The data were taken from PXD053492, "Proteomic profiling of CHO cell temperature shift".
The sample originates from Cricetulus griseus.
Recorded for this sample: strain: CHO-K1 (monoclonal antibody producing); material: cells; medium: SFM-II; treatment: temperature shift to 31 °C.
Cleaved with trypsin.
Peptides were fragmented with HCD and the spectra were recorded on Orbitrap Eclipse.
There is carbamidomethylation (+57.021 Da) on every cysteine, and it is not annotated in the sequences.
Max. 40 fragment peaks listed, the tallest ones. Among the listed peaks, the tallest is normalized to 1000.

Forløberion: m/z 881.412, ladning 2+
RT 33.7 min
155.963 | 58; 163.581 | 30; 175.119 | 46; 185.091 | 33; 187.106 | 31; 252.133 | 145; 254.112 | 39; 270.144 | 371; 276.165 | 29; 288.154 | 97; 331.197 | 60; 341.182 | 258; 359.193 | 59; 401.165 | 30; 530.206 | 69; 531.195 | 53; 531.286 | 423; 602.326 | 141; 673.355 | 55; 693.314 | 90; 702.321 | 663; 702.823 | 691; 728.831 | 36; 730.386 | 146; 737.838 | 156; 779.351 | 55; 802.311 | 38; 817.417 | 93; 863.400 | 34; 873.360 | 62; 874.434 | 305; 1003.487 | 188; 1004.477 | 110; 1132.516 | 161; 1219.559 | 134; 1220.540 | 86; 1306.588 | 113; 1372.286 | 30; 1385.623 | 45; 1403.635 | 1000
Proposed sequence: VSTAPSSEEGSGAAPGTTR
Posterior probability: 99%
Modifications: none; Chemical formula: C70H116N22O31; Backbone bonds with an ion: 16 of 18; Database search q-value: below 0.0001
What each peak is:
- y1 +R, 175.119
- y2 +T, 276.165
- y5 +PGT, 531.286
- y6 +A, 602.326
- y7 +A, 673.355
- y8 +G, 730.386
- y9 +S, 817.417
- y10 +G, 874.434
- y11 +E, 1003.487
- y12 +E, 1132.516
- y13 +S, 1219.559
- y14 +S, 1306.588
- y15 +P, 1403.635
- y15^2, 702.321
- y16^2 +A, 737.838
- b2 +VS, 187.106
- b3 +T, 288.154
- b4 +A, 359.193
- b16, 1385.623
- y15-18^2, 693.314
- y16-18^2, 728.831
- y17-18^2, 779.351
- b3-18, 270.144
- b4-18, 341.182
- a4, 331.197
- internal-PS, 185.091
- internal-PSSE, 401.165
- internal-PSSEE, 530.206
- y15^2 isotope, 702.823